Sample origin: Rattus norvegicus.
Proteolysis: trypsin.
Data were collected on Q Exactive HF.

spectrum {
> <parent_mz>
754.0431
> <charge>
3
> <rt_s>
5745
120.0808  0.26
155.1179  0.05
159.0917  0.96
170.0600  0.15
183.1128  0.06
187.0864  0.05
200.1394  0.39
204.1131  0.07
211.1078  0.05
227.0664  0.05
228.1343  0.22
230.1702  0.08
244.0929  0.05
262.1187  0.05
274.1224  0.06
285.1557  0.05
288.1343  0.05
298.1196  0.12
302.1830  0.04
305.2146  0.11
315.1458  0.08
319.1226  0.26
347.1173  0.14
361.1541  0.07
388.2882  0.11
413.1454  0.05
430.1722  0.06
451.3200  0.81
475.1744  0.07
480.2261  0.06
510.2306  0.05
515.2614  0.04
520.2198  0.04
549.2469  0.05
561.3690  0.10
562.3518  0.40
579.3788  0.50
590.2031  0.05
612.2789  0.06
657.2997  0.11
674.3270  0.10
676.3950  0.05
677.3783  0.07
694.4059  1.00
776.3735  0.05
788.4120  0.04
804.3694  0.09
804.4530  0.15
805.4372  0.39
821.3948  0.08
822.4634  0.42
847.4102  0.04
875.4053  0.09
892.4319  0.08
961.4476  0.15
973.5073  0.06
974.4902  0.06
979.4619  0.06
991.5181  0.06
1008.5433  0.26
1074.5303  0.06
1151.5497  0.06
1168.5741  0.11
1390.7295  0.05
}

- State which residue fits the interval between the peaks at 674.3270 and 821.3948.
  With a residue mass of 147.0684, phenylalanine (F) matches the gap of 147.0678.

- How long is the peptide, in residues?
  Number of residues: 17.

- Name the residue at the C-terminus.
  K, lysine.

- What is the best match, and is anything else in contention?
    NLGQGGFFASLC(cam)WQDQK(tmtpro) (confidence 99%)

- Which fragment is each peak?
  451.3200 y1 | 579.3788 y2 | 694.4059 y3 | 822.4634 y4 | 1008.5433 y5 | 1168.5741 y6 | 228.1343 b2 | 285.1557 b3 | 674.3270 b7 | 821.3948 b8 | 892.4319 b9 | 979.4619 b10 | 561.3690 y2-H2O | 562.3518 y2-NH3 | 676.3950 y3-H2O | 677.3783 y3-NH3 | 804.4530 y4-H2O | 805.4372 y4-NH3 | 991.5181 y5-NH3 | 1151.5497 y6-NH3 | 211.1078 b2-NH3 | 510.2306 b6-NH3 | 657.2997 b7-NH3 | 804.3694 b8-NH3 | 875.4053 b9-NH3 | 961.4476 b10-H2O | 1074.5303 b11-H2O | 200.1394 a2 | 244.0929 internal QD | 262.1187 internal GGF | 274.1224 internal LC(cam) | 315.1458 internal WQ | 319.1226 internal C(cam)W-CO | 347.1173 internal C(cam)W | 361.1541 internal SLC(cam) | 430.1722 internal WQD | 475.1744 internal C(cam)WQ | 590.2031 internal C(cam)WQD | 120.0808 Imm-F | 159.0917 Imm-W | 305.2146 intact tag

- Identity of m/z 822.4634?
  mz=822.4634; ion=y4; description=the last 4 residues (QDQK), charge 1+

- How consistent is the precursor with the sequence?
  The error is +0.3 ppm, given a calculated m/z of 754.0429.

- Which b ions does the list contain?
  b2, b3, b7, b8, b9 and b10.